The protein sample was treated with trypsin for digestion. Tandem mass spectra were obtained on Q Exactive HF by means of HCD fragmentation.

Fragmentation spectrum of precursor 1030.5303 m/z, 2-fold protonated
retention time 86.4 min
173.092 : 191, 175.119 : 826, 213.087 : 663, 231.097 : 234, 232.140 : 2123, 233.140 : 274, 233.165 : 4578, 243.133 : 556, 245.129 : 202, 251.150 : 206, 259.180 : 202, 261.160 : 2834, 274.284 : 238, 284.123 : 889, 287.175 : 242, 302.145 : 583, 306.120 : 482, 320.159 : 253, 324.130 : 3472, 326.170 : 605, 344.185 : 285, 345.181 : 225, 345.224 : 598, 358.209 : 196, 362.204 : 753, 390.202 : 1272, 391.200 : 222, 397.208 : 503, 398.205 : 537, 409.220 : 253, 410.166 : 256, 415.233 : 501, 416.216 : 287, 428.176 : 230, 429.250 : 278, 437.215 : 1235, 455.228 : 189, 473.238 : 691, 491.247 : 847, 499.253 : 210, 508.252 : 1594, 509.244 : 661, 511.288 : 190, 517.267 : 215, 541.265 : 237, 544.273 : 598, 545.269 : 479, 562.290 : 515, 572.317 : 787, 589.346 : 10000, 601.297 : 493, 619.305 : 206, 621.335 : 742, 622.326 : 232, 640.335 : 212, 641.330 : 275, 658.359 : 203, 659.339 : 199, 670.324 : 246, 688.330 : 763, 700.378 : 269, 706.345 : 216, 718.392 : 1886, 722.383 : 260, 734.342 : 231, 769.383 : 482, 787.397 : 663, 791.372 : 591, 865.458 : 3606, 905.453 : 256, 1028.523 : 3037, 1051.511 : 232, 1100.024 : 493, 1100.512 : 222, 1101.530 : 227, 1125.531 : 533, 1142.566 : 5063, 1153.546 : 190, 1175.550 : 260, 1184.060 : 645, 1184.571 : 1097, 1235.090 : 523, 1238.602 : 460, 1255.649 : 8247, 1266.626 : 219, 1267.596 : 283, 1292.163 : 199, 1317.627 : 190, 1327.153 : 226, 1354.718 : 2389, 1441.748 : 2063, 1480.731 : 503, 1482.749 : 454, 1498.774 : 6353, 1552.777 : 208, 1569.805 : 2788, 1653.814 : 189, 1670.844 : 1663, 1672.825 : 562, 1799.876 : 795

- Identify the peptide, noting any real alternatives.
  {"FLETAGSVLNYFEPFLGR": "99%"}

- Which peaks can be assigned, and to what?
  175.119 (y_1), 232.140 (y_2), 345.224 (y_3), 589.346 (y_5), 718.392 (y_6), 865.458 (y_7), 1028.523 (y_8), 1142.566 (y_9), 1255.649 (y_10), 1354.718 (y_11), 1441.748 (y_12), 1498.774 (y_13), 1569.805 (y_14), 1670.844 (y_15), 261.160 (b_2), 390.202 (b_3), 491.247 (b_4), 562.290 (b_5), 619.305 (b_6), 706.345 (b_7), 572.317 (y_5-NH3), 700.378 (y_6-H2O), 1125.531 (y_9-NH3), 1552.777 (y_14-NH3), 1653.814 (y_15-NH3), 473.238 (b_4-H2O), 544.273 (b_5-H2O), 601.297 (b_6-H2O), 688.330 (b_7-H2O), 787.397 (b_8-H2O), 233.165 (a_2), 362.204 (a_3), 173.092 (int. TA), 213.087 (int. ET-H2O), 231.097 (int. ET), 243.133 (int. LE), 245.129 (int. PF), 326.170 (int. LET-H2O), 344.185 (int. LET), 391.200 (int. LNY), 415.233 (int. PFLG)

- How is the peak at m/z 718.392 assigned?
  The signal at m/z 718.392 is annotated y_6: the last 6 residues (EPFLGR), charge 1+.

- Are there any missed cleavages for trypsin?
  No site was missed.

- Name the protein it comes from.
  Ryanodine receptor (RyR, Q24498), residues 4293 to 4310 (shared; other genes: 1).

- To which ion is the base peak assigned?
  At m/z 589.346: y_5, corresponding to the last 5 residues (PFLGR), charge 1+.